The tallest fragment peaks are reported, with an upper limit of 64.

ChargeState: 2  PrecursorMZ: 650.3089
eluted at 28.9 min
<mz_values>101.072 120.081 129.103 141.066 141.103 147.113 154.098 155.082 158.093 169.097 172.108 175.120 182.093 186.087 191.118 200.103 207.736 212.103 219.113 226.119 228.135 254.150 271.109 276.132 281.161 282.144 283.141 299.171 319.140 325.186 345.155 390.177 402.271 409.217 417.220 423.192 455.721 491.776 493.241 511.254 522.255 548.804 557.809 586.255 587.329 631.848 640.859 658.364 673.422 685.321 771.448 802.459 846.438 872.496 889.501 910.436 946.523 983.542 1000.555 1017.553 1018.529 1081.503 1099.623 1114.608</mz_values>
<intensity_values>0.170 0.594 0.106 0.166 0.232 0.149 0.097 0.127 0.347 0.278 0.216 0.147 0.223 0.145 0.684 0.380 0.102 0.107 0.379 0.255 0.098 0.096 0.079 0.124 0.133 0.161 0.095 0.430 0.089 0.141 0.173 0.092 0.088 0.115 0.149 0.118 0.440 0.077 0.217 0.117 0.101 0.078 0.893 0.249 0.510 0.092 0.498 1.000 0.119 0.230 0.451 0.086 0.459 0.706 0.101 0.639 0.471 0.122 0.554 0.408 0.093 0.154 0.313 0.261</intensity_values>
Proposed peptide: AFGNPQVYM(ox)EK
Reliability: 99%
Modifications: oxidation on M9
Elemental formula: C58H86N14O18S
Backbone bonds with an ion: 7 of 10
Order taken from the database: A1-F2, P5-Q6, M9-E10
Peak assignments: immonium Q 101.072, immonium F 120.081, y1-H2O 129.103, y1 147.113, a2 191.118, b2 219.113, b3 276.132, internal FGN 319.140, internal PQV 325.186, b4 390.177, y3 423.192, y7++ 455.721, y4-CH4SO 522.255, y4 586.255, y5 685.321, y7-CH4SO 846.438, y7 910.436, y9 1081.503
Probable second peptide in the scan: NAPAGSETAVAALK [z=2] - b2 186.087, b3 283.141, y4 402.271, y7 673.422, y9 889.501, y10 946.523, y11 1017.553, y12 1114.608

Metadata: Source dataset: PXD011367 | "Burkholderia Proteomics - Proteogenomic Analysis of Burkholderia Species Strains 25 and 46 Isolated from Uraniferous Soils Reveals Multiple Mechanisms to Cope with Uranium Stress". The sample was taken from Burkholderia sp. H5.7(2011). Sample conditions: strain: SRS-46; genome: SAMN08567954; material: cells; treatment: untreated (no uranium); dose: 0 µM uranium; time: 1 day; medium: 4 M medium with 0.04% yeast extract. The protease used was trypsin. MS/MS acquired on Q Exactive.